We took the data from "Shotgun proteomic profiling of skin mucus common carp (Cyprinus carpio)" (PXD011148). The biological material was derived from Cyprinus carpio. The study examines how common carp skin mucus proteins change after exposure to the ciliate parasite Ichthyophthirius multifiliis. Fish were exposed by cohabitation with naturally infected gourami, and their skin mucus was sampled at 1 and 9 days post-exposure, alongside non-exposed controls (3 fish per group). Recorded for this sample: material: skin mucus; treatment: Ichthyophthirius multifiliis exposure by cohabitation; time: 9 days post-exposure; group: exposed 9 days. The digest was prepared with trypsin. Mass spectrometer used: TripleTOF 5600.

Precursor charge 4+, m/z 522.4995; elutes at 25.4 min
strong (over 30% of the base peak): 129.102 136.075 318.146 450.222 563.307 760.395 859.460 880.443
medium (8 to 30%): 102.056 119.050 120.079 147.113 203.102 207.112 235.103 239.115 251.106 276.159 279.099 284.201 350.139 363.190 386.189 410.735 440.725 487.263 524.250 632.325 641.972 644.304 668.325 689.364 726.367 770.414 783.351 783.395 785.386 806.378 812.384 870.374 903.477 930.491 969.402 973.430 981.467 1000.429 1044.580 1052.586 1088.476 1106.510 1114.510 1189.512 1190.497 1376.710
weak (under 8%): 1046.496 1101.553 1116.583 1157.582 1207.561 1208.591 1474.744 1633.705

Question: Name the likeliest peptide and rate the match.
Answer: YADYNKDVHTPGYLSSEK [98%]

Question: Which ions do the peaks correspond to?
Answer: 102.056 is Imm-E, 129.102 is y1-H2O, 136.075 is Imm-Y, 147.113 is y1, 207.112 is a2, 239.115 is int HT, 251.106 is int DY-CO, 276.159 is y2, 279.099 is int DY, 318.146 is int PGY, 350.139 is b3, 363.190 is y3, 440.725 is y8++, 450.222 is y4, 563.307 is y5, 641.972 is y17+++, 726.367 is y6, 783.395 is y7, 870.374 is b7, 880.443 is y8, 1088.476 is b9-H2O, 1106.510 is b9, 1189.512 is b10-H2O, 1190.497 is b10-NH3, 1207.561 is b10

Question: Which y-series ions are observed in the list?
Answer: y1, y2, y3, y4, y5, y6, y7, y8 and y17.

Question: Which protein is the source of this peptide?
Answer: Moesin a (A0A8C1MFV9), residues 141 to 158 (shared; other genes: 19).